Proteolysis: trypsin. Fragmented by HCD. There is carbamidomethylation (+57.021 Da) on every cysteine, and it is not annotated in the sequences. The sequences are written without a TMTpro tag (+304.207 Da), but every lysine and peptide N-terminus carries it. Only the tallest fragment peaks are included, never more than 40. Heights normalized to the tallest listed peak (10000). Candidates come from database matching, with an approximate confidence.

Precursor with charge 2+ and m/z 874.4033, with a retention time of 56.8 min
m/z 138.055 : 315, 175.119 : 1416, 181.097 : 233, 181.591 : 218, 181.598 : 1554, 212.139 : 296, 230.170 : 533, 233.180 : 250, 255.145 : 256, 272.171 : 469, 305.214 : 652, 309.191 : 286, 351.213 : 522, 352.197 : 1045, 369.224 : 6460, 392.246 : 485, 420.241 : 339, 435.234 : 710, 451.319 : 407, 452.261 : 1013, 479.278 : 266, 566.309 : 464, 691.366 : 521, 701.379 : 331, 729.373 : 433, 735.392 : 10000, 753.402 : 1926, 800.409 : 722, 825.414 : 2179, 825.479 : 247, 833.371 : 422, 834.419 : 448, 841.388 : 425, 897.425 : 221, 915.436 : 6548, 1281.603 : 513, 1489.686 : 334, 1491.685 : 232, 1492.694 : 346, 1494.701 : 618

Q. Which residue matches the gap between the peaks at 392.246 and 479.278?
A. A difference of 87.032 is observed; it matches serine (S), residue mass 87.032.

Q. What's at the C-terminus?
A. Residue: arginine (R).

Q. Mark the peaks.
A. 175.12 -> y(1) +R; 272.17 -> y(2) +P; 369.22 -> y(3) +P; 833.37 -> y(6) +PWT(ph); 392.25 -> b(1) +S; 479.28 -> b(2) +S; 566.31 -> b(3) +S; 729.37 -> b(4) +Y; 800.41 -> b(5) +A; 915.44 -> b(6) +D; 255.15 -> y(2)-NH3; 351.21 -> y(3)-H2O; 352.20 -> y(3)-NH3; 452.26 -> y(4)-H3PO4; 735.39 -> y(6)-H3PO4; 897.43 -> b(6)-H2O; 1281.60 -> b(9)-H3PO4; 701.38 -> a(4); 825.41 -> prec-H3PO4²⁺; 305.21 -> tag ion

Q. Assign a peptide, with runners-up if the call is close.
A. SSSYADPWT(ph)PPR
Posterior probability: 99%
Could also be: none